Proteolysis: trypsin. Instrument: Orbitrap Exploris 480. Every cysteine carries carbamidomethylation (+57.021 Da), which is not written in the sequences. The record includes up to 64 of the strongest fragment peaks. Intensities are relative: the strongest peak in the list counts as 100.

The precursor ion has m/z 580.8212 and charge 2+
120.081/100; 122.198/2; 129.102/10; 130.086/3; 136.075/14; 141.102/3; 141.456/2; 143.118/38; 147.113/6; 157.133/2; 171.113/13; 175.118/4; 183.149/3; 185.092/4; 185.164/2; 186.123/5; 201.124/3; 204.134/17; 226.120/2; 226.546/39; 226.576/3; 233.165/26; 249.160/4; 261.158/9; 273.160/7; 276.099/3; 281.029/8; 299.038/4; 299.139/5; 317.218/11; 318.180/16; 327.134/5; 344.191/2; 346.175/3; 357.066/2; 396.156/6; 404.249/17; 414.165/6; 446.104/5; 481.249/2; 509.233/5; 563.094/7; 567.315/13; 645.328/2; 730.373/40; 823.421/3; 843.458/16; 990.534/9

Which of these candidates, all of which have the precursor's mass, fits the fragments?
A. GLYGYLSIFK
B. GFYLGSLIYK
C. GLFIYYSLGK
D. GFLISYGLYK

Candidate C. Count the b and y ions that match: 3 for A, 2 for B, 10 for C and 4 for D.

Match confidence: 0.99
What each peak is: 120.081 [immonium F], 129.102 [y1-18], 130.086 [y1-17], 136.075 [immonium Y], 143.118 [a2], 147.113 [y1], 171.113 [b2], 186.123 [y2-18], 201.124 [int SL], 204.134 [y2], 233.165 [int LF-28], 261.158 [int LF], 299.139 [int YY-28], 317.218 [y3], 318.180 [b3], 327.134 [int YY], 396.156 [int YYS-18], 404.249 [y4], 414.165 [int YYS], 567.315 [y5], 730.373 [y6], 843.458 [y7], 990.534 [y8]